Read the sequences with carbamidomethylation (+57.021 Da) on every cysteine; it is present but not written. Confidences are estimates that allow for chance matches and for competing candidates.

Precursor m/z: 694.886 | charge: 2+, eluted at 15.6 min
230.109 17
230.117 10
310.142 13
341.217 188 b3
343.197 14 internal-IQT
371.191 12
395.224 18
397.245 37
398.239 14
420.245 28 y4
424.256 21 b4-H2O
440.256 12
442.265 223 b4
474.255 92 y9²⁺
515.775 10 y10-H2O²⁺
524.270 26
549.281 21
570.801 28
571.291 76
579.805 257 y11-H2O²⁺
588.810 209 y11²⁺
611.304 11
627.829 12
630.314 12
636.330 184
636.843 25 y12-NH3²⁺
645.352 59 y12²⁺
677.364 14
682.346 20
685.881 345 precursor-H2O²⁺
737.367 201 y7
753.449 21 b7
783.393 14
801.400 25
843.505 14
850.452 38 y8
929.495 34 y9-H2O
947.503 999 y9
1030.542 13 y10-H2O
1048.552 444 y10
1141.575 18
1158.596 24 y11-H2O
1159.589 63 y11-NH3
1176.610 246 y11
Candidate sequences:
  VIQTPITSETATK - 99%
PTMs: none
Elemental formula: C60H105N15O22
Bonds covered: 8 of 12
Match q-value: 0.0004
Protein match: Large ribosomal subunit protein uL23 (DAPK24_000500, A0AAV5QX23)
Measured neutral mass: 1387.757 Da

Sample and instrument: The study's record names Pichia kudriavzevii and Pichia kluyveri. Proteolytic enzyme: trypsin. Spectra were acquired on timsTOF Pro.